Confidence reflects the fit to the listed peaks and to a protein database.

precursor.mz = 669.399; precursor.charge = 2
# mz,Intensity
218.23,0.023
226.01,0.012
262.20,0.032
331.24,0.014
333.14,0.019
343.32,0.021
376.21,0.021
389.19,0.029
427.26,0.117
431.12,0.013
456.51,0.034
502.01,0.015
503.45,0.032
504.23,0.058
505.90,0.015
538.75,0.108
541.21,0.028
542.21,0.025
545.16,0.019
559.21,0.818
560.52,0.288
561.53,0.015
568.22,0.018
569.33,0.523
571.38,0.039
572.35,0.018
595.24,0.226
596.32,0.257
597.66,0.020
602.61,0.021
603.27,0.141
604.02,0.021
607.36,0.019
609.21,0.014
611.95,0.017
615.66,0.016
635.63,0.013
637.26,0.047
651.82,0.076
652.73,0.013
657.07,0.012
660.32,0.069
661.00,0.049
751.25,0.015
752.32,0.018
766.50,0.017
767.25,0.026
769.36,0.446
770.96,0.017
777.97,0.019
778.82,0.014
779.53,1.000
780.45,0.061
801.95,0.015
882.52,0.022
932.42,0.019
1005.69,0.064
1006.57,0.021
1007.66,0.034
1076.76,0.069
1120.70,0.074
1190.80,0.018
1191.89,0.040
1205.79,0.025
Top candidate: [TMT6plex]-LLIPIPEAEN 99%
Mods: a TMT 6/10/11-plex tag on the N-terminus
Elemental formula: C59[13C]4H105N12[15N]O18
Explained intensity: 60%
Bond coverage: 7 of 9
From protein: Branchpoint-bridging protein (PAPYR_5399, A0ABQ8UMD6)
Taxon: Paratrimastix pyriformis
Cleavage: one end was not made by the enzyme
Stretches of unproven order: P4-I5, P6-E7
Assigned peaks: 262.20 [y2]; 559.21 [y5]; 769.36 [y7]; 882.52 [y8]; 343.32 [b1]; 456.51 [b2]; 569.33 [b3]; 779.53 [b5]; 1005.69 [b7]; 1076.76 [b8]; 1205.79 [b9]; 541.21 [y5-H2O]; 660.32 [prec-H2O^2]; 780.45 [b5+i]; 1006.57 [b7+i]

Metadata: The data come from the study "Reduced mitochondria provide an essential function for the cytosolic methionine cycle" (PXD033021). The origin of the sample is Paratrimastix pyriformis. Experimental condition: material: cells; tmt channels: differential centrifugation subcellular fractions (LOPIT). The proteins were cleaved with trypsin. Run on Orbitrap Fusion, fragmented with CID. The fragment scans are low resolution (about ±0.5 m/z).